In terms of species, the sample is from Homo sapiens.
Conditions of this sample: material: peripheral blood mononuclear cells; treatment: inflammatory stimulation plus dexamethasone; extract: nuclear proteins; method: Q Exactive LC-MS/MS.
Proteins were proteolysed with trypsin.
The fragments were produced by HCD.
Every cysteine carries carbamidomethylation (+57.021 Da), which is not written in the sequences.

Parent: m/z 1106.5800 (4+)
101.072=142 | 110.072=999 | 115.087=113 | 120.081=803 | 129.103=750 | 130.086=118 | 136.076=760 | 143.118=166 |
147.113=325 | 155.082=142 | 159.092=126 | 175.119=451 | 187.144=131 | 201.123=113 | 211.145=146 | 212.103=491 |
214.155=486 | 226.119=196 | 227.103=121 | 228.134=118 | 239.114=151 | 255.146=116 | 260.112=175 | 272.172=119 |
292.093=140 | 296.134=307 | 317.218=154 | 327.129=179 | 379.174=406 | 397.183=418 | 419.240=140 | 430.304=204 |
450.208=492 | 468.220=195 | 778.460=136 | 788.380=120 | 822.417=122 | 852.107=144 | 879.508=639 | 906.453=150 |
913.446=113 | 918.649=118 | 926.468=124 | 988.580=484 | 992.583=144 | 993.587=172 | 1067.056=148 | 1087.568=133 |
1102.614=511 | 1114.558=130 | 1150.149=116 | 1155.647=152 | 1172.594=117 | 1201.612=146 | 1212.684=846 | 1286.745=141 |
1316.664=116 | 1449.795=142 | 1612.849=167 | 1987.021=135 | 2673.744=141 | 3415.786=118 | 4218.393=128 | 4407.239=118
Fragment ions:
  175.119 y1
  272.172 y2
  419.240 y3
  778.460 y6
  879.508 y7
  992.583 y8
  1155.647 y9
  1212.684 y10
  852.107 y23(3+)
  296.134 b3
  397.183 b4
  468.220 b5
  255.146 y2-NH3
  379.174 b4-H2O
  450.208 b5-H2O
  211.145 internal PL
  226.119 internal PQ
  227.103 internal EP
  228.134 internal QV
  239.114 internal HT
  101.072 immonium Q
  110.072 immonium H
  120.081 immonium F
  136.076 immonium Y
  993.587 y8 iso1
Proposed peptide: ASHTAPQVLFSHREPPLELKDTDAAVGDNIGYITFVLFPR picked at isotope +1 (65%) or ASHTAPQVLFSHREPPLELKDTDAAVGDN[Deamidated]IGYITFVLFPR (15%) or ASHTAPQ[Deamidated]VLFSHREPPLELKDTDAAVGDNIGYITFVLFPR (5%)
Protein's organism: Homo sapiens | Precursor neutral mass: 4422.291 Da (M+1 peak)